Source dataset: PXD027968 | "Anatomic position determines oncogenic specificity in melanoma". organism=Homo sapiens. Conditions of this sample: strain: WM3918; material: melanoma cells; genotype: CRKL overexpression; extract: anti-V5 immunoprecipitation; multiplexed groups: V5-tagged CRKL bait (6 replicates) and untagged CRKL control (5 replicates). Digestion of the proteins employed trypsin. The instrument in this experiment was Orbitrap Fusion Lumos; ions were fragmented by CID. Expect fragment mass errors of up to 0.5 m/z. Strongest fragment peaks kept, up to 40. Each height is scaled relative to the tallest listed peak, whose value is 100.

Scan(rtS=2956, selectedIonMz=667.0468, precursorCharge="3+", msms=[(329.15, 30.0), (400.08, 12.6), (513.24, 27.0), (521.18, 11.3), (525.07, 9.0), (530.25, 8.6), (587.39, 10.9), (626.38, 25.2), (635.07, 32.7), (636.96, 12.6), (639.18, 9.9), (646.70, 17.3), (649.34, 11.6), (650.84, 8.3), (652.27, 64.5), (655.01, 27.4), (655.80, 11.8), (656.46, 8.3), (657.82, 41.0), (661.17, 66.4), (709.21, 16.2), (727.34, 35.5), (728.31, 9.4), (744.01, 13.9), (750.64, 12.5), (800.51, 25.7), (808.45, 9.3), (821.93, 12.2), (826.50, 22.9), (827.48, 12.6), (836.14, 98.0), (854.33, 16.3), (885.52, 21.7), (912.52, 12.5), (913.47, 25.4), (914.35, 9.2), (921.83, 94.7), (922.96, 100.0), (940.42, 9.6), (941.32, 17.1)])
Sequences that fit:
#1 [+229.1629]-GLLLTVNTSSQNGRPGR (0.99)
Modified residues: a TMT 6/10/11-plex tag on the N-terminus; Calculated monoisotopic mass: 1998.1173 Da; Share of listed intensity explained: 47%; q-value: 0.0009; Protein match: WD repeat and coiled-coil-containing protein (WDCP, Q9H6R7); Location: 477-493; Organism: Homo sapiens; Residues the ladder does not order: G1-L2, T8-R14, P15-G16
Ion assignments:
329.15  y3
530.25  y10^2
587.39  y11^2
636.96  y12^2
744.01  y14^2
800.51  y15^2
513.24  b3
626.38  b4
727.34  b5
826.50  b6
836.14  b14^2
913.47  b16^2
854.33  y8-NH3
808.45  b6-H2O
912.52  a7
521.18  b8^2 or y10-H2O^2
940.42  y9-H2O or b7
661.17  precursor-H2O^3
728.31  b5+i
827.48  b6+i